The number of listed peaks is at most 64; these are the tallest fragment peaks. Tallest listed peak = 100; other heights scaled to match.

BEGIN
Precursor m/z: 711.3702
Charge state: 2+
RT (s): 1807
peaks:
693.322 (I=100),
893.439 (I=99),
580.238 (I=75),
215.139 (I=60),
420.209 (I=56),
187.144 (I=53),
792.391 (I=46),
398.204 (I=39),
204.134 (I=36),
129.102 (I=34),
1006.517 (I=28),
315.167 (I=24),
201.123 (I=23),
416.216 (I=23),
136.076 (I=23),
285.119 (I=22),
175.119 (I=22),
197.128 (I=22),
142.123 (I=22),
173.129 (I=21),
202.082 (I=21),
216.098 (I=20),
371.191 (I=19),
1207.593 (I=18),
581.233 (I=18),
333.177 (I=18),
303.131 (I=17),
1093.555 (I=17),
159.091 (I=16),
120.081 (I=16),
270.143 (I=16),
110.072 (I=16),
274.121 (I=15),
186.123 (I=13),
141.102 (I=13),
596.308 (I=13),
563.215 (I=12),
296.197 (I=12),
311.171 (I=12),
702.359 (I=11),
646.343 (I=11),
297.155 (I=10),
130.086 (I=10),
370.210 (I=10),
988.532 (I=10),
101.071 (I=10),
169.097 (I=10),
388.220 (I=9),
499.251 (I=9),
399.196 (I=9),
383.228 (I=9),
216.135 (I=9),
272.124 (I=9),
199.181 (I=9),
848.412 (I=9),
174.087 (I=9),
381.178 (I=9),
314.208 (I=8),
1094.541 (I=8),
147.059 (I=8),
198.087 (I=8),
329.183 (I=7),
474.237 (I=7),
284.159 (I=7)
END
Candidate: ITNSLTVLC(cam)SE(cam)K
Posterior probability: 45%
Other possibilities: ITNSLTVLC(cam)SEK(cam) [30%]
Positional isomers that this scan does not fully resolve.
Measured neutral mass: 1420.726 Da
Labelled peaks (top candidate): y1-H2O at 129.10, y1-NH3 at 130.09, internal SL-CO at 173.13, internal NS-CO at 174.09, a2 at 187.14, b2-H2O at 197.13, internal TN-H2O at 198.09, internal SL at 201.12, internal NS at 202.08, b2 at 215.14, internal TN at 216.10, internal LC(cam) at 274.12, internal TNS-H2O at 285.12, internal LTV-H2O at 296.20, internal TNS at 303.13, b3-H2O at 311.17, internal LTV at 314.21, y2-H2O at 315.17, b3 at 329.18, y2 at 333.18, a4 at 388.22, b4-H2O at 398.20, b4 at 416.22, y3 at 420.21, internal TVLC(cam) at 474.24, y4-NH3 at 563.22, y4 at 580.24, y5 at 693.32, p-H2O++ at 702.36, y6 at 792.39, y7 at 893.44, y8 at 1006.52, y9 at 1093.56, y10 at 1207.59

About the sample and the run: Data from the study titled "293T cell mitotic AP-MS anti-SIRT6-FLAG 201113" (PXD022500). Species of origin: Homo sapiens. Digestion: trypsin. Instrument: Q Exactive HF; fragmentation: HCD.